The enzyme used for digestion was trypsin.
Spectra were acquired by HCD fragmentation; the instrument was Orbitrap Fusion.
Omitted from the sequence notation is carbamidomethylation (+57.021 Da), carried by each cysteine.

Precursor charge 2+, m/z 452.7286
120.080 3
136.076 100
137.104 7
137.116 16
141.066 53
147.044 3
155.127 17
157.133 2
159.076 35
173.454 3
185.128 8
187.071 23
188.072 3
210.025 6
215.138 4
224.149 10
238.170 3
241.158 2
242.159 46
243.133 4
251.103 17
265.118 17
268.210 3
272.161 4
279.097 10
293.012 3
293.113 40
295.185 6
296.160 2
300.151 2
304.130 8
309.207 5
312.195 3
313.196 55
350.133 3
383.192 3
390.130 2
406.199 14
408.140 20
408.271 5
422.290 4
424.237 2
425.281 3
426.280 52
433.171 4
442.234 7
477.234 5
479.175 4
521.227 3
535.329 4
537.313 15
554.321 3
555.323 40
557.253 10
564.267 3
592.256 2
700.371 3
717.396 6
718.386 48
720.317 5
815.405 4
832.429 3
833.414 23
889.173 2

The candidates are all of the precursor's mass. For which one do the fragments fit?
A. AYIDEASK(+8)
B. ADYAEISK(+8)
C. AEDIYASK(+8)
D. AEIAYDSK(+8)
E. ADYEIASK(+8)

E; ADYEIASK(+8). b and y ions with a match: 6 for A, 7 for B, 5 for C, 3 for D and 11 for E.

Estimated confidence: 0.99
Peak labels: y1 (155.127) | y2 (242.159) | y3 (313.196) | y4 (426.280) | y5 (555.323) | y6 (718.386) | y7 (833.414) | b2 (187.071) | b3 (350.133) | b4 (479.175) | b5 (592.256) | y1-H2O (137.116) | y2-H2O (224.149) | y3-H2O (295.185) | y4-H2O (408.271) | y5-H2O (537.313) | y6-H2O (700.371) | y7-H2O (815.405) | a2 (159.076) | a5 (564.267) | IA-CO internal (157.133) | IA internal (185.128) | EI-CO internal (215.138) | EI internal (243.133) | DY-CO internal (251.103) | YE-CO internal (265.118) | IAS internal (272.161) | DY internal (279.097) | YE internal (293.113) | DYE-H2O internal (390.130) | YEI internal (406.199) | DYE internal (408.140) | YEIA internal (477.234) | DYEI internal (521.227) | imm. Y (136.076)